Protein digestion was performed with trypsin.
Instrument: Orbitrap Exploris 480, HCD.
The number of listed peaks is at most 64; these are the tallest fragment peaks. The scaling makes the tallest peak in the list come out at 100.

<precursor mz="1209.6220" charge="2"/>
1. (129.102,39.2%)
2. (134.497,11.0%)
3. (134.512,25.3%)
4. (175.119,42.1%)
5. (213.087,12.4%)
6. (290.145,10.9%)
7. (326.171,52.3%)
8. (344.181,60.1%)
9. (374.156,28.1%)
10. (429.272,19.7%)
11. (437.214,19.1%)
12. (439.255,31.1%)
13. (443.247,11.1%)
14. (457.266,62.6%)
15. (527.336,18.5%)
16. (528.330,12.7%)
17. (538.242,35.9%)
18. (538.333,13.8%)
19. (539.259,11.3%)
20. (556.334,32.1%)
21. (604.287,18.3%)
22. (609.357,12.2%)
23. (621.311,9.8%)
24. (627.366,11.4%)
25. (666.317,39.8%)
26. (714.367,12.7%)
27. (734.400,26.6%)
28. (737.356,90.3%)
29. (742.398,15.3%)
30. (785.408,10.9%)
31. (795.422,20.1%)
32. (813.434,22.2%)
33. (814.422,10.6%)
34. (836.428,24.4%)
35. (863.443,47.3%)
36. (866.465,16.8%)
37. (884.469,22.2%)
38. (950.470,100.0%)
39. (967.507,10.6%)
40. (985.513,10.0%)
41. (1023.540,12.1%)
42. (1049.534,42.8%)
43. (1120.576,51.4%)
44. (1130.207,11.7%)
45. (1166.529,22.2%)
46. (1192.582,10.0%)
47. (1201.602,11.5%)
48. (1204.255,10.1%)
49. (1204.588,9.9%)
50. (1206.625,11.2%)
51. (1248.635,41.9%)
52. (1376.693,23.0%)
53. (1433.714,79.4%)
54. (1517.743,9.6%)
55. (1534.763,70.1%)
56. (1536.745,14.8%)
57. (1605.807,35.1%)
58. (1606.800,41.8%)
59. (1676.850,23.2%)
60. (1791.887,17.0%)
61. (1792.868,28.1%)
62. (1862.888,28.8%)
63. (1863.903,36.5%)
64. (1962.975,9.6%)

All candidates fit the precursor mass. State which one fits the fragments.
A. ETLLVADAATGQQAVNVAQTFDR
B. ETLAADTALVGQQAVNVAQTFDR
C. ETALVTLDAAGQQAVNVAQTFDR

Option: A; peptide: ETLLVADAATGQQAVNVAQTFDR.

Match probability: 99%
Peaks accounted for:
* 175.119 = y1
* 213.087 = b2-18
* 290.145 = y2
* 326.171 = b3-18
* 344.181 = b3
* 429.272 = a4
* 437.214 = y3
* 439.255 = b4-18
* 457.266 = b4
* 556.334 = b5
* 609.357 = b6-18
* 627.366 = b6
* 666.317 = y5
* 737.356 = y6
* 742.398 = b7
* 795.422 = b8-18
* 813.434 = b8
* 836.428 = y7
* 866.465 = b9-18
* 884.469 = b9
* 950.470 = y8
* 967.507 = b10-18
* 985.513 = b10
* 1049.534 = y9
* 1120.576 = y10
* 1248.635 = y11
* 1376.693 = y12
* 1433.714 = y13
* 1517.743 = y14-17
* 1534.763 = y14
* 1605.807 = y15
* 1606.800 = y15 isotope
* 1676.850 = y16
* 1862.888 = y18
* 1863.903 = y18 isotope